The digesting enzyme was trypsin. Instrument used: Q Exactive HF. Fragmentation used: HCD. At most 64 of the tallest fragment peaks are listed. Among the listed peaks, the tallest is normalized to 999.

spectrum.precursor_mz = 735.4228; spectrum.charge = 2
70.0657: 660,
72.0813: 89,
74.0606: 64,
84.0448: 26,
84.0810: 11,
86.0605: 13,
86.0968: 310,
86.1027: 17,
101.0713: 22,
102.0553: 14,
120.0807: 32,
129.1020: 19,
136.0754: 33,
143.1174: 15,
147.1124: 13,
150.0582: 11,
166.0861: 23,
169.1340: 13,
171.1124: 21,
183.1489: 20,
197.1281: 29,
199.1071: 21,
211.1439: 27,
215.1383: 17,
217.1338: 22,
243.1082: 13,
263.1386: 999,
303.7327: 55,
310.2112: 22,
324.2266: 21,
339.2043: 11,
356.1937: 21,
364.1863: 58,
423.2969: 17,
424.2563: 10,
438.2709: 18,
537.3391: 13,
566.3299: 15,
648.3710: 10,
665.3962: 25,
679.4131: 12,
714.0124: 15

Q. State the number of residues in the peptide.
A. A total of 14 residues.

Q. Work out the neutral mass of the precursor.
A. The expression (m/z − 1.00728) × 2 evaluates to 1468.831 Da.

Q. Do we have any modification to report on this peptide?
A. No, there is none to report.

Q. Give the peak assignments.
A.
70.0657 imm. P
72.0813 imm. V
74.0606 imm. T
84.0448 imm. Q-NH3
86.0968 imm. L/I
101.0713 imm. Q
120.0807 imm. F
143.1174 int. LG-CO
166.0861 y1
169.1340 a2
171.1124 int. LG
183.1489 int. PL-CO
197.1281 b2
199.1071 int. TP
211.1439 int. PL
215.1383 int. LT
243.1082 int. NQ
263.1386 y2
310.2112 b3
324.2266 int. PLL
356.1937 int. LNQ
364.1863 y3
423.2969 b4
438.2709 int. PLLN
537.3391 b5
566.3299 int. PLLNQ
648.3710 b6-NH3
665.3962 b6
679.4131 int. PLLNQL

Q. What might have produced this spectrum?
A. {"VPLLNQLGTGLTPF": "99%"}

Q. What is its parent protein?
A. Phosphatidylglycerol lysyltransferase (mprF, A0A3F3H8R0), residues 88 to 101.

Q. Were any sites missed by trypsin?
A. It has none.

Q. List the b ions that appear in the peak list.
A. b2, b3, b4, b5 and b6.

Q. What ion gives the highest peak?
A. It is y2 at m/z 263.1386: the last 2 residues (PF), charge 1+.